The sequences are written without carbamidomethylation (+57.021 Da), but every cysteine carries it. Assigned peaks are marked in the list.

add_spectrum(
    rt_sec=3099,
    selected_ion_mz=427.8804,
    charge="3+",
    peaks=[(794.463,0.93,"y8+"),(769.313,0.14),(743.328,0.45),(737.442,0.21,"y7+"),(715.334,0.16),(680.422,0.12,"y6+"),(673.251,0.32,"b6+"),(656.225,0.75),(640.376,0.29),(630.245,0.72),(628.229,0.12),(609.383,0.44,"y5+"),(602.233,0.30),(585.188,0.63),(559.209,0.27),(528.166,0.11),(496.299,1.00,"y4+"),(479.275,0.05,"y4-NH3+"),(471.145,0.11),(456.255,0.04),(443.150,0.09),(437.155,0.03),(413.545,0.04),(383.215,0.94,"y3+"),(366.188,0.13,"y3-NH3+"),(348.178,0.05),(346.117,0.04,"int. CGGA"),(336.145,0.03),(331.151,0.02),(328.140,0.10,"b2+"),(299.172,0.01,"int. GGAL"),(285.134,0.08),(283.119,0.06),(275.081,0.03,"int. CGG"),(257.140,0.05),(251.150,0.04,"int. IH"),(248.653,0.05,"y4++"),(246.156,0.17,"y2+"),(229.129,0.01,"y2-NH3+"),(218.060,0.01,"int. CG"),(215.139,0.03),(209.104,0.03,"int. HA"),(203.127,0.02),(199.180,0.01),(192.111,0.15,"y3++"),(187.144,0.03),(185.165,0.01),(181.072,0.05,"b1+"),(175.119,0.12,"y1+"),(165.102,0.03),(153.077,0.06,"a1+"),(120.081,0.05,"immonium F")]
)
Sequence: (+43.01)-HFCGGALIHAR (confidence 85%)
PTMs: carbamylation on the N-terminus | Calculated mass: 1280.6197 Da | Mass error: -0.2 ppm | Backbone bonds with an ion: 10 of 10 | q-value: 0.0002 | Species: Homo sapiens | Measured neutral mass: 1280.619 Da | Order taken from the database: none

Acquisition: Material from Homo sapiens was analysed. Conditions of this sample: clinical group: ovarian cancer metastasis; extract: ECM enrichment, urea solubilization, trypsin digest. Enzymatic digestion was performed using trypsin. Run on Q Exactive.